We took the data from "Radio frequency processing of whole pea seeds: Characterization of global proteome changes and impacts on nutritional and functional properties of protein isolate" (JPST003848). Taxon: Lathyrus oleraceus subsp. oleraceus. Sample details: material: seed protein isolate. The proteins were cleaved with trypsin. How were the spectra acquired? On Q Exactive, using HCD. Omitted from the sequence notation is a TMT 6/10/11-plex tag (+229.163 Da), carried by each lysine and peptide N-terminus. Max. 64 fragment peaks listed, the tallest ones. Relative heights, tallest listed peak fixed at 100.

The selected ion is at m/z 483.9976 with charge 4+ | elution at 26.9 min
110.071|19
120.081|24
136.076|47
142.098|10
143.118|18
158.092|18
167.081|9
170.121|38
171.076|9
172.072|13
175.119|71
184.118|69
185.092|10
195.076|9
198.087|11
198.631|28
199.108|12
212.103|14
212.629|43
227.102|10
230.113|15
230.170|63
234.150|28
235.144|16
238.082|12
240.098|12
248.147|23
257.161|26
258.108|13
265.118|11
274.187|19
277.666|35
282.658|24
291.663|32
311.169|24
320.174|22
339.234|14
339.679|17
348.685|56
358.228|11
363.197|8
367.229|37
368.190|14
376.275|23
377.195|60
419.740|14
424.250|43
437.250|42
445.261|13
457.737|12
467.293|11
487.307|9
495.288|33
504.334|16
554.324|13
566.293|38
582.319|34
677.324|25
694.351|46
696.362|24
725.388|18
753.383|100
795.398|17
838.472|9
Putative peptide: HGASGGGIGNTTQEYVR
Probability correct: 99%
Runners-up: none
Theoretical neutral mass: 1931.9652 Da
Precursor mass error: -2.0 ppm
Intensity explained: 75%
Bond coverage: 13 of 16
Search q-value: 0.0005
Source protein: Dehydrin (KIW84_011009, A0A9D4YMF5)
Position in protein: 266-282
Protein's organism: Pisum sativum
Matched peaks: y1 175.119; y2 274.187; y3 437.250; y4 566.293; y5 694.351; y6 795.398; b1 367.229; b1^2 184.118; b2 424.250; b2^2 212.629; b3 495.288; b3^2 248.147; b4 582.319; b4^2 291.663; b5^2 320.174; b6 696.362; b6^2 348.685; b7 753.383; b7^2 377.195; y1-NH3 158.092; y2-NH3 257.161; y5-NH3 677.324; b4-H2O^2 282.658; b5-H2O^2 311.169; b6-H2O^2 339.679; b7-H2O^2 368.190; a1 339.234; a3 467.293; a4 554.324; a7 725.388; internal GN 172.072; internal TQ-H2O 212.103; internal TQ 230.113; internal QE-H2O 240.098; internal QE 258.108; immonium H 110.071; immonium Y 136.076; cleaved tag 230.170